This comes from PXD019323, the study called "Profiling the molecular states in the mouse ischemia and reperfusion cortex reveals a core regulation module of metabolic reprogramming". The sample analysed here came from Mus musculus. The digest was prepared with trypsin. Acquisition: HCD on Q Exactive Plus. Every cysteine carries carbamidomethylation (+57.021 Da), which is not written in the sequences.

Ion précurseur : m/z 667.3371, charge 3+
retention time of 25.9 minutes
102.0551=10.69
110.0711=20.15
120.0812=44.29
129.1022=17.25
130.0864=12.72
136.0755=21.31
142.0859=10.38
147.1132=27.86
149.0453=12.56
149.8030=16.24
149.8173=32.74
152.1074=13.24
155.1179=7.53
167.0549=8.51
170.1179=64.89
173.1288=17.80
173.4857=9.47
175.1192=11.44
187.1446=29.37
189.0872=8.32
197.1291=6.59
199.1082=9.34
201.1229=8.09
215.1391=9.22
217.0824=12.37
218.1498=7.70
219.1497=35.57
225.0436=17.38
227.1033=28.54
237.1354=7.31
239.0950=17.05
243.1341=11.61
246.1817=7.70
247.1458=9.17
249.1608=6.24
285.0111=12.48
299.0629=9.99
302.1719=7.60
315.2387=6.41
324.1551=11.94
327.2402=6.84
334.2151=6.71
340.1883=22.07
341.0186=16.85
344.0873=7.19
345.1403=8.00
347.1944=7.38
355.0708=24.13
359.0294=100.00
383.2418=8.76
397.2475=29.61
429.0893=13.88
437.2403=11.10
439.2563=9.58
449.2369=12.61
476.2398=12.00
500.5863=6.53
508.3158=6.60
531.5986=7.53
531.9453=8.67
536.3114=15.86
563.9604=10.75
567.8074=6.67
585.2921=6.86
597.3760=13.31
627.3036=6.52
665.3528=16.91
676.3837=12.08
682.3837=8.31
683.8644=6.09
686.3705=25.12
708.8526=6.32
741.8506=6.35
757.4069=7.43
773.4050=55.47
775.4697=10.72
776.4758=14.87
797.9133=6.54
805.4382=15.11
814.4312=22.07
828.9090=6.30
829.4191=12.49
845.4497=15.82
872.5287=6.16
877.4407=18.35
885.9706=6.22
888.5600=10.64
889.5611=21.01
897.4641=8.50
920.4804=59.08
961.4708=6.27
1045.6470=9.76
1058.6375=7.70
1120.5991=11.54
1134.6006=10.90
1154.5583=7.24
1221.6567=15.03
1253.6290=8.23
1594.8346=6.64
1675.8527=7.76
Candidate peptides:
#1 VFPPEIVEQM(+15.99)GCK(+86.04)HVK - 75%
Interpreted peaks: y1 = 147.11, y2 = 246.18, y3 = 383.24, y4 = 597.38, y5 = 757.41, y6 = 814.43, y7 = 961.47, y13²⁺ = 828.91, y14²⁺ = 877.44, y14³⁺ = 585.29, b2 = 247.15, y1-H2O = 129.10, y1-NH3 = 130.09, y7-CH4SO = 897.46, a2 = 219.15, Imm-E = 102.06, Imm-H = 110.07, Imm-F = 120.08